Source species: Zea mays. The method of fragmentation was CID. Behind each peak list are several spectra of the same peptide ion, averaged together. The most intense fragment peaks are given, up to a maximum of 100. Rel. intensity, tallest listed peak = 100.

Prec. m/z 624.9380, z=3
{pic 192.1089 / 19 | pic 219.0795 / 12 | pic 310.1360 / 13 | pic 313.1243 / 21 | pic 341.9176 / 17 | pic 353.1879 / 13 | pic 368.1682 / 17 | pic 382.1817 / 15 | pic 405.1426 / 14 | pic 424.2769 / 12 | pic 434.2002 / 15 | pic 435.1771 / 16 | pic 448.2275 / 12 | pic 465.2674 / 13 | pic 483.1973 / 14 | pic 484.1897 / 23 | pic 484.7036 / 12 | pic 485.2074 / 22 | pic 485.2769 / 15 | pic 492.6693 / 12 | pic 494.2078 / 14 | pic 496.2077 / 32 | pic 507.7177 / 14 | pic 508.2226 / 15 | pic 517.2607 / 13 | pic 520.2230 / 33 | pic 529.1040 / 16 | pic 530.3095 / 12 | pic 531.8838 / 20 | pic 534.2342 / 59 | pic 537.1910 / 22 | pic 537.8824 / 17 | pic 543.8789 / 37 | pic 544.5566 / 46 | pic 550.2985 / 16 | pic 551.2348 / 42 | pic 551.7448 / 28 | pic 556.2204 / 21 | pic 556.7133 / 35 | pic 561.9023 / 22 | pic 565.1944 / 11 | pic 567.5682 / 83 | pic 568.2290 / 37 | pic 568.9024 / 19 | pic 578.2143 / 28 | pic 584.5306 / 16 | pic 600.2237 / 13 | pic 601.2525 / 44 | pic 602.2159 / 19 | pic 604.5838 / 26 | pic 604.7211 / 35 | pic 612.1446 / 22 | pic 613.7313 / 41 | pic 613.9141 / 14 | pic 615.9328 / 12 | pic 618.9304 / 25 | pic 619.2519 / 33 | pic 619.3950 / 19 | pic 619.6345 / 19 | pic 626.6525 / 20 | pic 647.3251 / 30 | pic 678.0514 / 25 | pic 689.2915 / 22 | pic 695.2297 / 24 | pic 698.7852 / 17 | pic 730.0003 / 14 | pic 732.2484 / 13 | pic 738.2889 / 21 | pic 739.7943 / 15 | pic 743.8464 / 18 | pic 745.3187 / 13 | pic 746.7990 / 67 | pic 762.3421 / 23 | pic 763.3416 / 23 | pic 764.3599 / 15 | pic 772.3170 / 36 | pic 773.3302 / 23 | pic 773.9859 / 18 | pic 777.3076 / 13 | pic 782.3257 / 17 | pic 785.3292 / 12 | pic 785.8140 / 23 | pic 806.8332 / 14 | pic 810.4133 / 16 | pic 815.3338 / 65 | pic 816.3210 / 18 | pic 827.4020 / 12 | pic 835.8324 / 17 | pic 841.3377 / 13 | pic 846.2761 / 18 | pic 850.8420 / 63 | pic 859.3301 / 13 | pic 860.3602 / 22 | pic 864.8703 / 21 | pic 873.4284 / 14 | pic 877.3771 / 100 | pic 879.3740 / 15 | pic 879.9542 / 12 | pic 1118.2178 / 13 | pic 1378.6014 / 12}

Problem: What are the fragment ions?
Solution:
877.3771: y7
567.5682: y14+++
746.7990: y12++
815.3338: y13++
850.8420: y14++
534.2342: y4
601.2525: y15+++
551.2348: y9++
613.7313: b11++
772.3170: b7
604.7211: b11-H2O++
619.2519: precursor-NH3+++
496.2077: b5
647.3251: y5
551.7448: y9++ isotope
618.9304: precursor-H2O+++
773.3302: b7 isotope
762.3421: y6
689.2915: y11++
860.3602: y7-NH3
556.2204: b10++
738.2889: y12-NH3++
508.2226: y8++ isotope
507.7177: y8++
806.8332: y13-NH3++
859.3301: b8
841.3377: b8-H2O
745.3187: y6-NH3
785.3292: b14++

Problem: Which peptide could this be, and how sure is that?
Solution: {"ATAHDFESHDDITEER": "99%"}